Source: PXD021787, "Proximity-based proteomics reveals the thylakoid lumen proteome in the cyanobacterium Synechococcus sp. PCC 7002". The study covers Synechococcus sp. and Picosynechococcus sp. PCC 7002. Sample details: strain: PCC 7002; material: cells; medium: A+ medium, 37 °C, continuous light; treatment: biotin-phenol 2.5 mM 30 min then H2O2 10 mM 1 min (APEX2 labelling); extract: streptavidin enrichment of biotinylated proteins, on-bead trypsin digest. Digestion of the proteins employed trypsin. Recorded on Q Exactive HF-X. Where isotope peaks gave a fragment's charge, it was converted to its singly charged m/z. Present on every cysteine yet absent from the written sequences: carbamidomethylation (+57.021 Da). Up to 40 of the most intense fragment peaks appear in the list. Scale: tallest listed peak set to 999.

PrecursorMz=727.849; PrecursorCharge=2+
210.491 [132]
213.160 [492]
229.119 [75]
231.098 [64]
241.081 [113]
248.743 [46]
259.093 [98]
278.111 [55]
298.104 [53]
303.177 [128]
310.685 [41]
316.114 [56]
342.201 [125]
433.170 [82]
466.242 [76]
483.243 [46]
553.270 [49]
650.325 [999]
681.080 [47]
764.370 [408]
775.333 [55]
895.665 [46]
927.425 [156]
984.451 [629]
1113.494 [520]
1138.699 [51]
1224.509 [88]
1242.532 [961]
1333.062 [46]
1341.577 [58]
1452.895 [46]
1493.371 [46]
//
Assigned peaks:
ion	m/z
y6	650.325
y11	1242.532
y9	984.451
y10	1113.494
b2	213.160
y7	764.370
y8	927.425
y3	303.177
b3	342.201
int EE-H2O	241.081
int EE	259.093
y11-H2O	1224.509
y4	466.242
int VE	229.119
int EE-CO	231.098
int EEG	316.114
int YN	278.111
int EEG-H2O	298.104
y5	553.270
Peptide candidates:
* LVEEGYNPSYGAR 0.90
Chemical formula: C64H95N17O22
Calculated mass: 1453.6838 Da
Bond coverage: 9 of 12
Measured neutral mass: 1453.683 Da